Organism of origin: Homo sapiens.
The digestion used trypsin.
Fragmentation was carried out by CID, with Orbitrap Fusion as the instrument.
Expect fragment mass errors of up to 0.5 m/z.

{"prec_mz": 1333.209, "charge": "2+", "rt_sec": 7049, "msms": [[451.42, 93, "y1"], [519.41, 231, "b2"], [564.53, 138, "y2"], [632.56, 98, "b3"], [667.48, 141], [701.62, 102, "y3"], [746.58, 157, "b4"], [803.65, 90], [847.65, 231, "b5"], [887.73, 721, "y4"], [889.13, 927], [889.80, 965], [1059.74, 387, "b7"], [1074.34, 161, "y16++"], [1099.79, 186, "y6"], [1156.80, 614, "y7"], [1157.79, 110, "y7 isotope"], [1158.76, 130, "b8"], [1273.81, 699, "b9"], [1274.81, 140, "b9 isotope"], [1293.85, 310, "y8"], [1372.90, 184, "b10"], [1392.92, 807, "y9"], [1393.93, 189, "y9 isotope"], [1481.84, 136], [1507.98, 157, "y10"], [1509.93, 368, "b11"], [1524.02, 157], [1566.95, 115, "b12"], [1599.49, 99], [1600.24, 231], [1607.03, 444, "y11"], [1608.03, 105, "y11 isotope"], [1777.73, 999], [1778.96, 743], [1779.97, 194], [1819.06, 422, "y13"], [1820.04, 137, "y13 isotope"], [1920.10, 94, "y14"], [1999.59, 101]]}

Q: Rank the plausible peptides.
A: (tmtpro)-VDINTPDVDVHGPDWHLK(tmtpro)
Assignment confidence: very strong, 99%

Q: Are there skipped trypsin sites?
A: Count: 0.

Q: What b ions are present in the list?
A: b2, b3, b4, b5, b7, b8, b9, b10, b11 and b12.

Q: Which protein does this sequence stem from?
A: Neuroblast differentiation-associated protein AHNAK (AHNAK, Q09666), residues 4762 to 4779.

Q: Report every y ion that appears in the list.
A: y1, y2, y3, y4, y6, y7, y8, y9, y10, y11, y13, y14 and y16.